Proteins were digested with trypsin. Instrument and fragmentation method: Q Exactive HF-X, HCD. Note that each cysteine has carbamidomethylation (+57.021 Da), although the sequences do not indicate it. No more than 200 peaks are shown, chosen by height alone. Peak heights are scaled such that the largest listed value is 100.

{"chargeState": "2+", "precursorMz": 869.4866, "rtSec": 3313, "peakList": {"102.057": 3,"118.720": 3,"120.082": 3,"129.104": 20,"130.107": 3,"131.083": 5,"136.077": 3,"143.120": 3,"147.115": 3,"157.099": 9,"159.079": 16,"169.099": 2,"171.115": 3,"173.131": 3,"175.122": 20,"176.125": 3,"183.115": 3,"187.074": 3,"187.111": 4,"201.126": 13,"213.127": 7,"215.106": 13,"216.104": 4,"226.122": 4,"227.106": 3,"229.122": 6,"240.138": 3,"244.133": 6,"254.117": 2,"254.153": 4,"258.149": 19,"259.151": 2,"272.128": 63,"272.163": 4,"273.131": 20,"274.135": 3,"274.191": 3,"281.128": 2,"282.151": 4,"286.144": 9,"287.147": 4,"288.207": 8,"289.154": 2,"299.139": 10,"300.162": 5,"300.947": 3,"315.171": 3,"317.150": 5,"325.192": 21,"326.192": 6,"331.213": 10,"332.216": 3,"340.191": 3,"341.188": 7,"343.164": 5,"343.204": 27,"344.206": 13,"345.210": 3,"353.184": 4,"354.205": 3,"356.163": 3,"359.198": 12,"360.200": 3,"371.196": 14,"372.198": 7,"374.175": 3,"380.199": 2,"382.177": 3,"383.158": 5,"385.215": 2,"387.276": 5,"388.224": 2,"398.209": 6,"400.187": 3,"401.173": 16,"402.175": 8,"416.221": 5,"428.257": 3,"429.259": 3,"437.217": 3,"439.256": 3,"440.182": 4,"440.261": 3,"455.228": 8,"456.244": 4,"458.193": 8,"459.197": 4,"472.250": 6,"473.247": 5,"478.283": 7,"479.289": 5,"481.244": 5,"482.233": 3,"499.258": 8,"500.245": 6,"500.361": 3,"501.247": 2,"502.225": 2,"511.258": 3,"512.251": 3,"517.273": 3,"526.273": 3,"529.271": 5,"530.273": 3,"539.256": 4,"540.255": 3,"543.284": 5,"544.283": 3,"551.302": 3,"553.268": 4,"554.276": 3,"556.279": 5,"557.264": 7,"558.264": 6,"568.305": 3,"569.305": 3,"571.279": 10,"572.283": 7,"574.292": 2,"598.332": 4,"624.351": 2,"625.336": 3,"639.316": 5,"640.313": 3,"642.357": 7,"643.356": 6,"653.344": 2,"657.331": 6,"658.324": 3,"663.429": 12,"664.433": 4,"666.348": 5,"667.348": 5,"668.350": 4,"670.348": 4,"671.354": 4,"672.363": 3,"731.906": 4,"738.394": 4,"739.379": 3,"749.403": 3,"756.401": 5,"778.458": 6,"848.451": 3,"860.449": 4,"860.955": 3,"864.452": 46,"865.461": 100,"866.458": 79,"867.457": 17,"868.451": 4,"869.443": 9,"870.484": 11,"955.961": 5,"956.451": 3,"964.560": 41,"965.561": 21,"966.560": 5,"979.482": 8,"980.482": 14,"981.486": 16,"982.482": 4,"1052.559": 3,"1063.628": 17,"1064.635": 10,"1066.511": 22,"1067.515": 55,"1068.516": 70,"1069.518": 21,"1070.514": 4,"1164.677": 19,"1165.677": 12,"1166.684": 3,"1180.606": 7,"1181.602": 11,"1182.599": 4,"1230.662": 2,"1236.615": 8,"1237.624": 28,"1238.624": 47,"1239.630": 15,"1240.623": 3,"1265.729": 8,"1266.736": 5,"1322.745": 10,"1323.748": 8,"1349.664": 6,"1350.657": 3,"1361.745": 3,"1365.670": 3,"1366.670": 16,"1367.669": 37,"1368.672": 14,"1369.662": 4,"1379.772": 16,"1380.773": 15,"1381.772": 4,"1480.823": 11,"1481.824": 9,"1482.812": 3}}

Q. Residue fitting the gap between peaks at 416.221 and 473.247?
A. The step is 57.026; glycine (G) has residue mass 57.021 and matches it.

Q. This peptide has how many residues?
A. A total of 17 residues.

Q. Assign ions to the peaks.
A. y1 (175.122), y2 (288.207), y3 (387.276), y4 (500.361), y5 (663.429), y6 (778.458), y8 (964.560), y9 (1063.628), y10 (1164.677), y11 (1265.729), y12 (1322.745), y13 (1379.772), y14 (1480.823), b2 (159.079), b3 (258.149), b4 (359.198), b5 (416.221), b6 (473.247), b7 (574.292), y14-H2O^2+ (731.906), b3-H2O (240.138), b4-H2O (341.188), b5-H2O (398.209), b6-H2O (455.228), b7-H2O (556.279), b8-H2O (657.331), b9-H2O (756.401), a2 (131.083), a5 (388.224), int(AVT-H2O) (254.153), int(AVT) (272.163), int(VTGG) (315.171), int(TGGT) (317.150), Y immonium (136.077), y1 isotope (176.125), b3 isotope (259.151), b4 isotope (360.200), y5 isotope (664.433), y8 isotope (965.561), y8 2nd isotope (966.560), y9 isotope (1064.635), y10 isotope (1165.677), y10 2nd isotope (1166.684), y11 isotope (1266.736), y12 isotope (1323.748), y13 isotope (1380.773), y13 2nd isotope (1381.772), y14 isotope (1481.824)

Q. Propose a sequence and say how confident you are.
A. SAVTGGTTVVSDYLVIR (confident, 99%)

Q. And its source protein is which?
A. Potassium-transporting ATPase ATP-binding subunit (kdpB, A0A2X0RXI4, Brochothrix thermosphacta), residues 169 to 185.

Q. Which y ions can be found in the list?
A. y1, y2, y3, y4, y5, y6, y8, y9, y10, y11, y12, y13 and y14.

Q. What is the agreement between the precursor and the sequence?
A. Using the theoretical m/z of 869.4727, one obtains an error of +16.0 ppm.

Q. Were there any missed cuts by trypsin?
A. There are none.